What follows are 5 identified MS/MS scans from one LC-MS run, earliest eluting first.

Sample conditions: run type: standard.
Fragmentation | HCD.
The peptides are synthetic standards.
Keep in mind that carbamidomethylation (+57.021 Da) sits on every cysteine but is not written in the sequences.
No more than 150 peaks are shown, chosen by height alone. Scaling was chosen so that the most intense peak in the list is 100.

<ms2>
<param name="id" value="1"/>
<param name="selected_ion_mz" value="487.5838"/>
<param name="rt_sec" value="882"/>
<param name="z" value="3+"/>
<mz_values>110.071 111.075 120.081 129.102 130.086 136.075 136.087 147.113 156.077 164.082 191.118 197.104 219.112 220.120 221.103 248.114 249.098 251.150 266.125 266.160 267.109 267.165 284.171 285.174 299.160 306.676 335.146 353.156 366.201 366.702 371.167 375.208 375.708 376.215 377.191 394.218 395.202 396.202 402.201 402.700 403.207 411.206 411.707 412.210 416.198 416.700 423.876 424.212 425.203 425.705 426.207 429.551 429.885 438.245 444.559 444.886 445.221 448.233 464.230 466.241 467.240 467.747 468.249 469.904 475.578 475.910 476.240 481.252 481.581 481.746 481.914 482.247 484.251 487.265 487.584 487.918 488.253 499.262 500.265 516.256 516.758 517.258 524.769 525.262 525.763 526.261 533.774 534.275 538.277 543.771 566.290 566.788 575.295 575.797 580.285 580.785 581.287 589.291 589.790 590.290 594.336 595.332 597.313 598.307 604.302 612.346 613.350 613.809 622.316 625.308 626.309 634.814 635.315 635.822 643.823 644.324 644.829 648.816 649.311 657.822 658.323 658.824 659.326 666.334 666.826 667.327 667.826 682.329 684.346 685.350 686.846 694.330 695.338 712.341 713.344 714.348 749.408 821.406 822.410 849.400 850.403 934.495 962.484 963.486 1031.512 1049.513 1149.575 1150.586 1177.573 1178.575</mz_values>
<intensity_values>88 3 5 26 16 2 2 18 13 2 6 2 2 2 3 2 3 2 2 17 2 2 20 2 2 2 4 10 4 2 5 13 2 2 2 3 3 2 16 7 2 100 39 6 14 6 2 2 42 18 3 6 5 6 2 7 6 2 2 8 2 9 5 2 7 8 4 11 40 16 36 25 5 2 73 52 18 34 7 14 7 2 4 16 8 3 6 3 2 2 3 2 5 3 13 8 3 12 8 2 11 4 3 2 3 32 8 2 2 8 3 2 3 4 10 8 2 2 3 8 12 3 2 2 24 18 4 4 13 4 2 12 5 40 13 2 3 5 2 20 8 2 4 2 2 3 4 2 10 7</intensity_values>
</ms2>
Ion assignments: 110.071 H immonium | 487.584 parent(3+) | 487.918 parent(3+) iso1 | 425.203 b7(2+) | 712.341 b6 | 481.581 parent-H2O(3+) | 481.914 parent-H2O(3+) iso1 | 499.262 y4 | 612.346 y5 | 129.102 y1-H2O | 482.247 parent-H2O(3+) iso2 | 284.171 y2 | 849.400 b7 | 425.705 b7(2+) iso1 | 147.113 y1 | 488.253 parent(3+) iso2 | 266.160 y2-H2O | 130.086 y1-NH3 | 481.746 b8(2+) | 525.262 b9(2+) | 416.198 b7-H2O(2+) | 516.256 b9-H2O(2+) | 684.346 a6 | 580.285 b10-H2O(2+) | 713.344 b6 iso1 | 589.291 b10(2+) | 694.330 b6-H2O | 658.323 b11(2+) iso1 | 594.336 y5-H2O | 481.252 y4-H2O | 353.156 int(SQH) | 1177.573 b10 | 850.403 b7 iso1 | 466.241 int(HLSQ) | 589.790 b10(2+) iso1 | 525.763 b9(2+) iso1 | 657.822 b11(2+) | 625.308 b5 | 613.350 y5 iso1 | 580.785 b10-H2O(2+) iso1 | 1178.575 b10 iso1 | 500.265 y4 iso1 | 516.758 b9-H2O(2+) iso1 | 191.118 a2 | 416.700 b7-H2O(2+) iso1 | 695.338 b6-H2O iso1 | 821.406 a7 | 120.081 F immonium | 366.201 y6-H2O(2+) | 1149.575 a10 | 335.146 int(SQH-H2O) | 685.350 a6 iso1 | 962.484 b8 | 394.218 y3-H2O | 111.075 H immonium iso1 | 626.309 b5 iso1 | 395.202 y3-NH3 | 1049.513 b9 | 581.287 b10-H2O(2+) iso2 | 649.311 b11-NH3(2+) | 749.408 y6 | 426.207 b7(2+) iso2 | 526.261 b9(2+) iso2 | 658.824 b11(2+) iso2 | 597.313 a5 | 1150.586 a10 iso1 | 467.240 int(FRY) | 934.495 a8 | 306.676 y5(2+) | 251.150 int(HL) | 543.771 y9(2+) | 648.816 b11-H2O(2+) | 285.174 y2 iso1 | 686.846 y11-NH3(2+) | 590.290 b10(2+) iso2 | 266.125 int(QH) | 136.075 Y immonium | 1031.512 b9-H2O | 822.410 a7 iso1 | 659.326 b11(2+) iso3 | 267.165 y2-H2O iso1 | 714.348 b6 iso2 | 219.112 b2 | 366.702 y6-H2O(2+) iso1 | 963.486 b8 iso1 | 517.258 b9-H2O(2+) iso2 | 538.277 b4
Sequences that fit:
* AFRYSSHLSQHK [99%]

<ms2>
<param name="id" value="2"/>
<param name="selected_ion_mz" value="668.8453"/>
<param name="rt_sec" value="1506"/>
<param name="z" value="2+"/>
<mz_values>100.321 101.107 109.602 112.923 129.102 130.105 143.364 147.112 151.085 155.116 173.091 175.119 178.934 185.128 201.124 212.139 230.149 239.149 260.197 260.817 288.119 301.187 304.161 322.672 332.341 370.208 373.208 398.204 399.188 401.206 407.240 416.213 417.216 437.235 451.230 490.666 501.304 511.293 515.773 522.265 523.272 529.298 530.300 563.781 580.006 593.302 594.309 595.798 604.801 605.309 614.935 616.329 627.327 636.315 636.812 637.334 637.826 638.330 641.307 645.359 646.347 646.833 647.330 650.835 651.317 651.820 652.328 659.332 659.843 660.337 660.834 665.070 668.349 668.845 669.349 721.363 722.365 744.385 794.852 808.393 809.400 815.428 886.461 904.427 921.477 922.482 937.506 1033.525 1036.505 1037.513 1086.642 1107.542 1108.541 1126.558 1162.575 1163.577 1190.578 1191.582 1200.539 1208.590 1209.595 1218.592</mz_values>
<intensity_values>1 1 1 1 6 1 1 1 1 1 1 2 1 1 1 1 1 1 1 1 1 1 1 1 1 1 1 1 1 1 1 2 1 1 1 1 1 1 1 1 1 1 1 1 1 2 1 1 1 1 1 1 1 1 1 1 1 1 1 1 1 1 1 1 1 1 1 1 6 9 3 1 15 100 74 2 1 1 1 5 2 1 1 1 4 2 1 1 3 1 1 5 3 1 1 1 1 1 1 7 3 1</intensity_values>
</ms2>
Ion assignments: 668.845 parent(2+) | 669.349 parent(2+) iso1 | 660.337 parent-NH3(2+) | 1208.590 y11 | 659.843 parent-H2O(2+) | 1107.542 y10 | 808.393 y7 | 921.477 y8 | 1209.595 y11 iso1 | 1036.505 y9 | 660.834 parent-NH3(2+) iso1 | 1108.541 y10 iso1 | 416.213 b4 | 175.119 y1 | 721.363 y6 | 593.302 y5 | 809.400 y7 iso1 | 922.482 y8 iso1 | 230.149 b2 | 529.298 b5 | 522.265 y4 | 1190.578 y11-H2O | 451.230 y3 | 1037.513 y9 iso1 | 1191.582 y11-H2O iso1 | 616.329 b6 | 886.461 b9 | 1162.575 b11 | 398.204 b4-H2O | 744.385 b7 | 304.161 y2 | 301.187 b3 | 212.139 b2-H2O | 1163.577 b11 iso1 | 815.428 b8 | 288.119 int(TAD) | 722.365 y6 iso1 | 1033.525 b10 | 399.188 b4-NH3 | 501.304 a5 | 523.272 y4 iso1 | 101.107 a1 | 173.091 int(TA) | 594.309 y5 iso1 | 530.300 b5 iso1 | 417.216 b4 iso1 | 401.206 int(TADL) | 604.801 y11(2+) | 595.798 y11-H2O(2+) | 201.124 int(LS)
Sequences that fit:
* KTADLSQAAFER [99%]

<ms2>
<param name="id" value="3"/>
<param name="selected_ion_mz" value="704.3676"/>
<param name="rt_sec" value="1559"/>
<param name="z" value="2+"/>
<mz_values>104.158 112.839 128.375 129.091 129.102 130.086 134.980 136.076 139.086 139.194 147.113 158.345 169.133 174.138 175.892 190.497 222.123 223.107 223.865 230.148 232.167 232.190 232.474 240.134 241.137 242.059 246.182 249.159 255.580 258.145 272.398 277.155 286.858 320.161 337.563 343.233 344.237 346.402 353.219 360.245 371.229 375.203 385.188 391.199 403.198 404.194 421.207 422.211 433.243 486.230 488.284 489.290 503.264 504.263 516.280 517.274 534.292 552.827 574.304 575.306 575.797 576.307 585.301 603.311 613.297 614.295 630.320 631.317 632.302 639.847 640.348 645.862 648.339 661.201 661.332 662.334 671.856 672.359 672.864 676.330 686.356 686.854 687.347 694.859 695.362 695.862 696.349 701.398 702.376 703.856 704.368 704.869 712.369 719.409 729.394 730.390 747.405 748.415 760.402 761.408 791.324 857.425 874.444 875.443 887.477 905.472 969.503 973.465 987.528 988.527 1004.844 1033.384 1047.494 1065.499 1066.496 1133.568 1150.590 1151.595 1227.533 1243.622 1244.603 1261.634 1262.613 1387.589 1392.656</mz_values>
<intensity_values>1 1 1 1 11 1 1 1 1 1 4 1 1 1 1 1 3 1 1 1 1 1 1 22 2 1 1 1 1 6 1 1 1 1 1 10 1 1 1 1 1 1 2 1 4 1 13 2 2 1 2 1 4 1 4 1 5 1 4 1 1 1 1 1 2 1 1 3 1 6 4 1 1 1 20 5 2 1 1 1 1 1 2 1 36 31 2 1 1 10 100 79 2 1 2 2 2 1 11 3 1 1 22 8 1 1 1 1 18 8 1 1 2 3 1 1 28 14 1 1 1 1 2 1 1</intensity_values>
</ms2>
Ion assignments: 704.368 parent(2+) | 704.869 parent(2+) iso1 | 695.362 parent-H2O(2+) | 695.862 parent-H2O(2+) iso1 | 1150.590 y10 | 874.444 y8 | 240.134 b2-H2O | 661.332 y6 | 987.528 y9 | 1151.595 y10 iso1 | 421.207 b3 | 129.102 y1-H2O | 760.402 y7 | 343.233 y3 | 875.443 y8 iso1 | 988.527 y9 iso1 | 639.847 y11(2+) | 258.145 b2 | 662.334 y6 iso1 | 534.292 b4 | 147.113 y1 | 503.264 y4 | 516.280 b4-H2O | 640.348 y11(2+) iso1 | 574.304 y5 | 403.198 b3-H2O | 761.408 y7 iso1 | 1065.499 b9 | 631.317 b11(2+) | 729.394 b6-H2O | 747.405 b6 | 422.211 b3 iso1 | 1047.494 b9-H2O | 241.137 b2-H2O iso1 | 630.320 b5-H2O | 1261.634 b11 | 277.155 int(YL) | 748.415 b6 iso1 | 1066.496 b9 iso1 | 905.472 b8 | 648.339 b5 | 575.306 y5 iso1 | 857.425 y8-NH3 | 575.797 y10(2+) | 136.076 Y immonium | 130.086 y1-NH3 | 1243.622 b11-H2O | 344.237 y3 iso1 | 249.159 int(YL-CO) | 391.199 int(YLN) | 1244.603 b11-NH3 | 246.182 y2 | 719.409 a6 | 576.307 y5 iso2 | 504.263 y4 iso1 | 1133.568 y10-NH3 | 230.148 a2
Sequences that fit:
* EKYLNVSACPVK [99%]

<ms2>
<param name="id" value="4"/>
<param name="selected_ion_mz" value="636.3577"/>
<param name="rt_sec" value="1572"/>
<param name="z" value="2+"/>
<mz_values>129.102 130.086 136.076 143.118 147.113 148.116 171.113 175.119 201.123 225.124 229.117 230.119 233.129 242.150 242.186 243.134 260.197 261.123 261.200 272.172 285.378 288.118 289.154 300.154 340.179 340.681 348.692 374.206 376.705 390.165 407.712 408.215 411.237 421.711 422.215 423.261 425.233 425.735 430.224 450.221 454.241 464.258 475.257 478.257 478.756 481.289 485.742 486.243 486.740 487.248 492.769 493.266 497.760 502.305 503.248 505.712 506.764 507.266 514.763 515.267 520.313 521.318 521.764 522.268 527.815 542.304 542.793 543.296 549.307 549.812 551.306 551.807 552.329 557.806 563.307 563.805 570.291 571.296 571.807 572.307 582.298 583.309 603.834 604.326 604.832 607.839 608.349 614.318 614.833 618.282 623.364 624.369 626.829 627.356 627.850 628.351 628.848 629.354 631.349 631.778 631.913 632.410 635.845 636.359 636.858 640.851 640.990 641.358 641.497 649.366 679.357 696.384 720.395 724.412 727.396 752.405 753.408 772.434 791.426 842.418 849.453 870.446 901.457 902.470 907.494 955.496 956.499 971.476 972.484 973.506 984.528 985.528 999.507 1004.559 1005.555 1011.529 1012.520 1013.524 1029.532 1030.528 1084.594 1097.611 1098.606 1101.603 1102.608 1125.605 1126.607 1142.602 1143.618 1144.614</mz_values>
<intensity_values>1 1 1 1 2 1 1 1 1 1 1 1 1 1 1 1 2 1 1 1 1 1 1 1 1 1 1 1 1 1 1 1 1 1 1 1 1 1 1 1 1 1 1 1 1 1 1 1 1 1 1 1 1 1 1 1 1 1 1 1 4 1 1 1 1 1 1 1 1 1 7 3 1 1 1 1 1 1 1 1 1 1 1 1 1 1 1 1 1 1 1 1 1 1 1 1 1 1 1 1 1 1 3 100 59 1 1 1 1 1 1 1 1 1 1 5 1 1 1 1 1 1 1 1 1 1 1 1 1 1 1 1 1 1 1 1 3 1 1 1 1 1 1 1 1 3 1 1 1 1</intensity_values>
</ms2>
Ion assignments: 636.359 parent(2+) | 636.858 parent(2+) iso1 | 551.306 y10(2+) | 752.405 b8 | 520.313 y4 | 1012.520 b10 | 551.807 y10(2+) iso1 | 1125.605 b11 | 147.113 y1 | 260.197 y2 | 129.102 y1-H2O | 542.793 y10-NH3(2+) | 1013.524 b10 iso1 | 1126.607 b11 iso1 | 753.408 b8 iso1 | 1101.603 y10 | 143.118 a2 | 506.764 b10(2+) | 563.307 b11(2+) | 390.165 int(EPY) | 130.086 y1-NH3 | 521.318 y4 iso1 | 627.356 parent-H2O(2+) | 1097.611 a11 | 425.233 b9(2+) | 627.850 parent-NH3(2+) | 543.296 y10-NH3(2+) iso1 | 261.123 int(PY) | 507.266 b10(2+) iso1 | 1102.608 y10 iso1 | 503.248 int(EPYL) | 171.113 b2 | 582.298 int(PGRAAE) | 984.528 a10 | 563.805 b11(2+) iso1 | 623.364 b7 | 242.186 y2-H2O | 374.206 int(PYL) | 233.129 int(PY-CO) | 1098.606 a11 iso1 | 724.412 a8 | 425.735 b9(2+) iso1 | 423.261 y3 | 628.351 parent-NH3(2+) iso1 | 481.289 b5 | 791.426 y7 | 1004.559 y9 | 985.528 a10 iso1 | 542.304 y10-H2O(2+) | 261.200 y2 iso1 | 464.258 b5-NH3 | 849.453 b9 | 628.848 parent-NH3(2+) iso2 | 720.395 y6 | 497.760 b10-H2O(2+) | 502.305 y4-H2O | 1005.555 y9 iso1 | 148.116 y1 iso1 | 631.349 y5-H2O | 376.705 b8(2+) | 552.329 b6 | 136.076 Y immonium | 629.354 parent-NH3(2+) iso3 | 624.369 b7 iso1
Sequences that fit:
* GLPGRAAEPYLK [99%]

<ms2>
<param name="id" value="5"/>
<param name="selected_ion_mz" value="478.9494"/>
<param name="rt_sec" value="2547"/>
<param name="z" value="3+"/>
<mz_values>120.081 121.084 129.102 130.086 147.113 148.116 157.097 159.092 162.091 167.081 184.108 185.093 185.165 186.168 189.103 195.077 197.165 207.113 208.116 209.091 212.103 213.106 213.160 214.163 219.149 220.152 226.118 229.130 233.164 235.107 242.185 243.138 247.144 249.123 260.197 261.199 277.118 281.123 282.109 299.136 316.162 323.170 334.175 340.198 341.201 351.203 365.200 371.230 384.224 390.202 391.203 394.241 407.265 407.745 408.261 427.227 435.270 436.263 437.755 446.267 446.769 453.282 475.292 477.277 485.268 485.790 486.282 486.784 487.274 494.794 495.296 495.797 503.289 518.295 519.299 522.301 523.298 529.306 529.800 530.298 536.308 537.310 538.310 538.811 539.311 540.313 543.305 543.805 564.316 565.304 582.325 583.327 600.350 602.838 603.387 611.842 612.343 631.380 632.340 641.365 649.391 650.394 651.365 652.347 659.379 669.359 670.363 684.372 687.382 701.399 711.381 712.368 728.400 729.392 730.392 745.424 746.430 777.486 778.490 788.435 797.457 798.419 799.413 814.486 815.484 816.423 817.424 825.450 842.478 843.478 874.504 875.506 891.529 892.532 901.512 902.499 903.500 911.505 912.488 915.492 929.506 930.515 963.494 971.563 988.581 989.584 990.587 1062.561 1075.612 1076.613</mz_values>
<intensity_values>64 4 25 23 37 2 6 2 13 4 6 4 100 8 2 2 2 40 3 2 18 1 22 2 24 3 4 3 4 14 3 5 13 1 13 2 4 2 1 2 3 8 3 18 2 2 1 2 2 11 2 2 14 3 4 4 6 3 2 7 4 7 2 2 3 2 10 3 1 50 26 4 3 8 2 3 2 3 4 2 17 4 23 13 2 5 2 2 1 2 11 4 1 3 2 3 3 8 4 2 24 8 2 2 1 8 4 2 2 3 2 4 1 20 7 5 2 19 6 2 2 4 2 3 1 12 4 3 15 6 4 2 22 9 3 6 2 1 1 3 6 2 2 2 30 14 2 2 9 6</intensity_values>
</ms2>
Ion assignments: 185.165 a2 | 120.081 F immonium | 494.794 y8(2+) | 207.113 int(FS-CO) | 147.113 y1 | 988.581 y8 | 495.296 y8(2+) iso1 | 129.102 y1-H2O | 649.391 y5 | 219.149 int(VF-CO) | 538.310 y9(2+) | 130.086 y1-NH3 | 213.160 b2 | 891.529 y7 | 729.392 int(PNKLEF) | 777.486 y6 | 340.198 int(PNK) | 212.103 int(PN) | 536.308 y4 | 989.584 y8 iso1 | 235.107 int(FS) | 407.265 y3 | 247.144 int(VF) | 538.811 y9(2+) iso1 | 260.197 y2 | 390.202 int(LEF) | 582.325 int(PNKLE) | 486.282 y8-NH3(2+) | 892.532 y7 iso1 | 1075.612 y9 | 186.168 a2 iso1 | 650.394 y5 iso1 | 518.295 y4-H2O | 631.380 y5-H2O | 453.282 int(PNKL) | 446.267 y7(2+) | 730.392 int(PNKLEF) iso1 | 778.490 y6 iso1 | 184.108 int(PN-CO) | 1076.613 y9 iso1 | 157.097 int(SP-CO) | 277.118 int(EF) | 427.227 int(SPNK) | 537.310 y4 iso1 | 495.797 y8(2+) iso2 | 121.084 F immonium iso1 | 185.093 int(SP) | 529.800 y9-NH3(2+) | 167.081 int(SP-H2O) | 874.504 y7-NH3 | 583.327 int(PNKLE) iso1 | 446.769 y7(2+) iso1 | 486.784 y8-NH3(2+) iso1 | 208.116 int(FS-CO) iso1 | 611.842 y10(2+) | 503.289 int(LEFI) | 602.838 y10-H2O(2+) | 334.175 int(VFS) | 242.185 y2-H2O | 529.306 y9-H2O(2+) | 220.152 int(VF-CO) iso1 | 612.343 y10(2+) iso1 | 485.268 int(NKLE) | 391.203 int(LEF) iso1 | 971.563 y8-NH3 | 519.299 y4-H2O iso1 | 281.123 int(SPN-H2O) | 437.755 y7-NH3(2+) | 990.587 y8 iso2 | 214.163 b2 iso1 | 485.790 y8-H2O(2+) | 341.201 int(PNK) iso1 | 371.230 int(KLE) | 530.298 y9-NH3(2+) iso1 | 539.311 y9(2+) iso2 | 875.506 y7-NH3 iso1 | 299.136 int(SPN) | 261.199 y2 iso1 | 148.116 y1 iso1 | 213.106 int(PN) iso1 | 249.123 int(EF-CO)
Sequences that fit:
* IVFSPNKLEFIK [99%]